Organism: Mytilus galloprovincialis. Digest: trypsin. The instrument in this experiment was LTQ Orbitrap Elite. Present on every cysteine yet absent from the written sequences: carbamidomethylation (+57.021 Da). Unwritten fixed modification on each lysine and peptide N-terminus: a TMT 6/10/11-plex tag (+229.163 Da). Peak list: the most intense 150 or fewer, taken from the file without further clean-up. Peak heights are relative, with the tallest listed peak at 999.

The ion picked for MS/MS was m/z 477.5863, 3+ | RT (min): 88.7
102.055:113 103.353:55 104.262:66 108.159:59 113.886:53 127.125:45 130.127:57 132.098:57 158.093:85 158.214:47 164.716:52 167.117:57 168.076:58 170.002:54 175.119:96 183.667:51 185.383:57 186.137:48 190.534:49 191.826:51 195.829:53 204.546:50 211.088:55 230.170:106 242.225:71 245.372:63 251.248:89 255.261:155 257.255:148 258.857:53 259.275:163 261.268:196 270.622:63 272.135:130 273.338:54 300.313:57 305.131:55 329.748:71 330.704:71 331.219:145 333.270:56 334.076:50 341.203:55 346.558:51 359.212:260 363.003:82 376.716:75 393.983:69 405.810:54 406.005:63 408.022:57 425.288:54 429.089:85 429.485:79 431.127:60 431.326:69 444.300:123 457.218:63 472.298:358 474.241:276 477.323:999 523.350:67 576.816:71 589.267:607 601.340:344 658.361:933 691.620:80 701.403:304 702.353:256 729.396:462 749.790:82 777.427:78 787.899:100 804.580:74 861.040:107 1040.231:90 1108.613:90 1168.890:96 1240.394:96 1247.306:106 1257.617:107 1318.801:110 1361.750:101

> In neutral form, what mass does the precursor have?
It comes to 1429.737 Da, via (m/z − 1.00728) × 3.

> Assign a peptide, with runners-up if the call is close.
ELEGALDNANR
Est. probability: 99%
Alternatives: -

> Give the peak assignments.
Imm-E at 102.055 | reporter ion at 127.125 | y1-NH3 at 158.093 | y1 at 175.119 | intact tag at 230.170 | y2-NH3 at 272.135 | a1 at 331.219 | b1 at 359.212 | a2 at 444.300 | y4-NH3 at 457.218 | b2 at 472.298 | y4 at 474.241 | y5 at 589.267 | b3 at 601.340 | b4 at 658.361 | a5 at 701.403 | y6 at 702.353 | b5 at 729.396

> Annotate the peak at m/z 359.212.
Ion: b1. m/z: 359.212. Corresponds to the first residue (E), charge 1+.

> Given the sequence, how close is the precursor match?
Theoretical m/z 477.5861; mass error +0.5 ppm.

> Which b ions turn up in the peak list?
b1, b2, b3, b4 and b5.

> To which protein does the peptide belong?
Paramyosin (O96064), residues 550 to 560 (not unique: other genes encoding it, 1).